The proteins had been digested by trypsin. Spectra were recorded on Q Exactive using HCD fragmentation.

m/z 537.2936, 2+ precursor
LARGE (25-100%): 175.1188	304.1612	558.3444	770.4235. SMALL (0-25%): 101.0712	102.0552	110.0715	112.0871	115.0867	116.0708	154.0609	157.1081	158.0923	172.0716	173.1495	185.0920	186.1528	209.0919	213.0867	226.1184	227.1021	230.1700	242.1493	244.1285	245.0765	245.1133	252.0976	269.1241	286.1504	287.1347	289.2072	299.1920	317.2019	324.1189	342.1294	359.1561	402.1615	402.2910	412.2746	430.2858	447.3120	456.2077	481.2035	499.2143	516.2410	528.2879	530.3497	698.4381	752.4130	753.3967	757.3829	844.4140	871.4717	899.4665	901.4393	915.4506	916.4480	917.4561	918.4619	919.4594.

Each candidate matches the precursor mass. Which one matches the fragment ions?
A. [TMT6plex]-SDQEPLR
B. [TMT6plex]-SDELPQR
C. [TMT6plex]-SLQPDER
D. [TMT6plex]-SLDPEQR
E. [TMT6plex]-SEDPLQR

Option C: [TMT6plex]-SLQPDER.

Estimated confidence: secure, 98%
Interpreted peaks: 101.0712 imm. Q; 102.0552 imm. E; 112.0871 imm. R-NH3; 157.1081 y1-H2O; 158.0923 y1-NH3; 175.1188 y1; 185.0920 PD-CO internal; 213.0867 PD internal; 226.1184 QP internal; 230.1700 whole tag; 242.1493 LQ internal; 245.0765 DE internal; 286.1504 y2-H2O; 287.1347 y2-NH3; 289.2072 a1; 304.1612 y2; 317.2019 b1; 324.1189 PDE-H2O internal; 342.1294 PDE internal; 402.1615 y3-NH3; 402.2910 a2; 412.2746 b2-H2O; 430.2858 b2; 499.2143 y4-NH3; 516.2410 y4; 528.2879 precursor-H2O++; 530.3497 a3; 558.3444 b3; 752.4130 b5-H2O; 753.3967 b5-NH3; 757.3829 y6; 770.4235 b5; 871.4717 a6; 899.4665 b6